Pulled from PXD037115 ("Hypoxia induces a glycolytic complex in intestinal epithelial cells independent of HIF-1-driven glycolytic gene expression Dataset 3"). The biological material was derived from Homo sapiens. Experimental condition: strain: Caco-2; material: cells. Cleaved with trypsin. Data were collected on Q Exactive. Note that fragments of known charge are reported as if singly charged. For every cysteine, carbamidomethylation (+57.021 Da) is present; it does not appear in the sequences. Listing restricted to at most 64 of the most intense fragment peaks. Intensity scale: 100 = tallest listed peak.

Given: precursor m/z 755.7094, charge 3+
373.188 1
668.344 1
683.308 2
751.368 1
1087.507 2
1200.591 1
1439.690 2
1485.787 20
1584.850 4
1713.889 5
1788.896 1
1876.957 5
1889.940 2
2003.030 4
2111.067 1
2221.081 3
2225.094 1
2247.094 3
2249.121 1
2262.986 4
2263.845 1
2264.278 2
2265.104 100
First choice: MMITSQDVLHSWAVPTLGLK with a calcium ion in place of two protons (+37.947 Da) (unlocalised) (tentative, 40%)
Observed mass: 2264.106 Da
Labelled peaks: 668.34 [y18+++] | 1788.90 [y16] | 1889.94 [y17] | 2003.03 [y18] | 2265.10 [precursor]